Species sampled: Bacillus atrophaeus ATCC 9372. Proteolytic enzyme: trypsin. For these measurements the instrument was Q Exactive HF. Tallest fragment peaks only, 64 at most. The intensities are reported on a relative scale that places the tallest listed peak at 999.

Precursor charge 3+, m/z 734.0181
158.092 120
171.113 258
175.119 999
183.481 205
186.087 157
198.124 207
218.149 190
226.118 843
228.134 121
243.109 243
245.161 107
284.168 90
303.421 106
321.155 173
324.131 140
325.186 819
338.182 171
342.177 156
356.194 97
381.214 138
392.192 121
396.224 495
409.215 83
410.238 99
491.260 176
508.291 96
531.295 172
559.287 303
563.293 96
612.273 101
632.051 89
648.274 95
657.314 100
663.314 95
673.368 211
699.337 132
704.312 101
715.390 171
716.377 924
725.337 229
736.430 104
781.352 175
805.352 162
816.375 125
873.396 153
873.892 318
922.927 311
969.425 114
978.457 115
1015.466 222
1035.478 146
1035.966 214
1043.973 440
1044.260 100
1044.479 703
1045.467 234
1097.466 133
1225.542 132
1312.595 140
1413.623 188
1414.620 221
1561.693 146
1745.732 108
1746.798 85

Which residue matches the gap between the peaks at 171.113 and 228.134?
Peak-to-peak difference 57.021; matches glycine (G), residue mass 57.021.

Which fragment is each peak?
218.149 y2 | 381.214 y3 | 704.312 y5 | 805.352 y6 | 1097.466 y8 | 1225.542 y9 | 1312.595 y10 | 1413.623 y11 | 816.375 y13 2+ | 873.396 y14 2+ | 922.927 y15 2+ | 1015.466 y17 2+ | 1043.973 y18 2+ | 171.113 b2 | 228.134 b3 | 356.194 b4 | 648.274 y10-NH3 2+ | 978.457 y16-NH3 2+ | 1035.478 y18-NH3 2+ | 338.182 b4-H2O | 243.109 int(GGQ) | 342.177 int(QVN) | 873.892 y14 2+ 13C | 1044.479 y18 2+ 13C | 1414.620 y11 13C

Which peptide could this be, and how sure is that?
IGGQVNAFTSKEYTC(cam)YYAK, very strong, 99%

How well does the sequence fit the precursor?
The error is +0.8 ppm, given a calculated m/z of 734.0175.

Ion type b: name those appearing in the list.
b2, b3 and b4.